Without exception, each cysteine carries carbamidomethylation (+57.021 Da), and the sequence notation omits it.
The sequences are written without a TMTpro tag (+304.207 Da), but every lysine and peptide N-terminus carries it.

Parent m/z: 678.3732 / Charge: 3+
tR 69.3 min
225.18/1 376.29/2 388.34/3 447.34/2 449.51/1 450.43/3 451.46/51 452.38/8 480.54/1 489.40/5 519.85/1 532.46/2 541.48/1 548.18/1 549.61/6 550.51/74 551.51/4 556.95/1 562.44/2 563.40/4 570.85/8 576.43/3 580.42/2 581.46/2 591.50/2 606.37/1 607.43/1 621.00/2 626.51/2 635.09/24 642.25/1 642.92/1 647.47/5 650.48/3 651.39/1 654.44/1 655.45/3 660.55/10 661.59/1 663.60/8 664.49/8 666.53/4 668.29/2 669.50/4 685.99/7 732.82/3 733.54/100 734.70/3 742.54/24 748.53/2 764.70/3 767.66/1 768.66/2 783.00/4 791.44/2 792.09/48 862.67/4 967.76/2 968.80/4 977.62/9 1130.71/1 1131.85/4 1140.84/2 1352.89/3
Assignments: 376.29 b1 | 451.46 y1 | 452.38 y1 iso1 | 489.40 b7^2 | 550.51 y2 | 551.51 y2 iso1 | 570.85 b8^2 | 576.43 b3 | 626.51 b9-18^2 | 647.47 b4 | 663.60 y3 | 733.54 b11-18^2 | 742.54 b11^2 | 748.53 b5 | 764.70 y4 | 783.00 b12-18^2 | 792.09 b12^2 | 862.67 b6 | 977.62 b7
Assignment: AAEATNDYETLVK
Assignment confidence: confident
Close rivals: none found
Modified residues: only the fixed ones | Formula: C77[13C]14H147N17[15N]4O30 | Monoisotopic mass: 2032.0974 Da | Precursor mass error: +0.2 ppm | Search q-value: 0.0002 | From protein: DNA excision repair protein ERCC-6-like (ERCC6L, Q2NKX8) | Protein positions: 1193-1205 | Species: Homo sapiens | Order not fixed by the main ion series: A2-E3

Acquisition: The origin of the sample is Homo sapiens. Proteome integral solubility alteration (PISA) thermal stability assays were used to find proteins whose thermostability changes with calcium, across human cell lysate, yeast lysate and mouse mitochondria. In these runs, HEK293T lysates treated with EGTA, calcium, magnesium or calcium plus magnesium were heated over a 42-62 °C gradient, and the soluble fractions were TMTpro-multiplexed and fractionated. Experimental condition: strain: HEK293T; material: cell lysate, soluble fraction after heating; treatment: thermal gradient 42-62 °C (PISA). Protein digestion was performed with trypsin. Instrument: Orbitrap Eclipse, CID. Expect fragment mass errors of up to 0.5 m/z.